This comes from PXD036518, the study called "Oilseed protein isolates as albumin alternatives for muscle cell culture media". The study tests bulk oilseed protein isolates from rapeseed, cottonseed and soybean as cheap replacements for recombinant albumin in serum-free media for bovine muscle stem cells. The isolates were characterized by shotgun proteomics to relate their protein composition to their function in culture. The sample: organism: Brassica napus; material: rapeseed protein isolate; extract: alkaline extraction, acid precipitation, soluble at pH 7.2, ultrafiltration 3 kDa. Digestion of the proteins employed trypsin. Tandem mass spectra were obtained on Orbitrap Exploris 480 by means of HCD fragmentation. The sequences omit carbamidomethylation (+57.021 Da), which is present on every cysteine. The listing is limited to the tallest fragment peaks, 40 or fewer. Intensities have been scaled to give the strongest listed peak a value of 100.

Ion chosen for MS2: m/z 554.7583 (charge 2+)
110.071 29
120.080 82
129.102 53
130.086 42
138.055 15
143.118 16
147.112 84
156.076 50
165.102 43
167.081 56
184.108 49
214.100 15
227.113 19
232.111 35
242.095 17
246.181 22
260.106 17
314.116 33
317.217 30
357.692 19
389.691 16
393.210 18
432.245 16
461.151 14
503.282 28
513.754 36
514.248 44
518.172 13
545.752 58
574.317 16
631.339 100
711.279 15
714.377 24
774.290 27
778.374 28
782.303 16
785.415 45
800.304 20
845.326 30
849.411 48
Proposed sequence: QMAM(ox)GAADAVK, probability 0.99
PTMs: oxidation on M4
Calculated mass: 1107.5053 Da
Intensity explained: 61%
Backbone bonds with an ion: 9 of 10
Measured neutral mass: 1107.502 Da
Order taken from the database: Q1-M2
Fragment assignments:
m/z 129.102: y1-H2O
m/z 130.086: y1-NH3
m/z 147.112: y1
m/z 232.111: a2
m/z 242.095: b2-H2O
m/z 246.181: y2
m/z 260.106: b2
m/z 314.116: b3-NH3
m/z 317.217: y3
m/z 357.692: y8-CH4SO 2+
m/z 389.691: y8 2+
m/z 432.245: y4
m/z 461.151: b4-NH3
m/z 503.282: y5
m/z 518.172: b5-NH3
m/z 545.752: precursor-H2O 2+
m/z 574.317: y6
m/z 631.339: y7
m/z 714.377: y8-CH4SO
m/z 774.290: b8-H2O
m/z 778.374: y8
m/z 785.415: y9-CH4SO
m/z 845.326: b9-H2O
m/z 849.411: y9